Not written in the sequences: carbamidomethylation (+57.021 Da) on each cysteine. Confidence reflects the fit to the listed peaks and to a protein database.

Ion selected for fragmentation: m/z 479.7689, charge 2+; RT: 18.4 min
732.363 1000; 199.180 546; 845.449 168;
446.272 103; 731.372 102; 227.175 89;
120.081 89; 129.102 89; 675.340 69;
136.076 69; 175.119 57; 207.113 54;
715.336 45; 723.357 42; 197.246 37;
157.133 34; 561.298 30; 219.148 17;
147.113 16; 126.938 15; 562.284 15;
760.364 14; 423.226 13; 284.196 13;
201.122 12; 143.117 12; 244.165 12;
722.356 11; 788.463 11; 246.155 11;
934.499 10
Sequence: IIGNDSLAR (0.99)
Chemical formula: C40H71N13O14; Matched intensity: 77%; Bonds covered: 7 of 8; From protein: Delta(3,5)-Delta(2,4)-dienoyl-CoA isomerase, mitochondrial (Ech1, A0A2B4RA31); Protein positions: 212-220; Organism: Stylophora pistillata; Precursor neutral mass: 957.523 Da; Order not fixed by the main ion series: S6-L7
Explained peaks:
  175.119 y1+
  246.155 y2+
  446.272 y4+
  561.298 y5+
  675.340 y6+
  732.363 y7+
  845.449 y8+
  423.226 y8++
  227.175 b2+
  284.196 b3+
  715.336 y7-NH3+
  199.180 a2+
  201.122 int SL

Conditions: The origin of the sample is Stylophora pistillata. Tissue lysed in 5% SDS buffer with grinding and sonication, reduced (DTT), alkylated (IAA), ethanol-precipitated, digested with trypsin, C18 SPE desalted; label-free LC-MS/MS on Q Exactive HF (P. damicornis) and Orbitrap Fusion Lumos. The sample: material: whole body tissue; treatment: seawater pCO2 ~940 ppm; time: 62 days; medium: seawater at 28 C; method: Q Exactive HF, label-free. The digesting enzyme was trypsin. The method of fragmentation was HCD.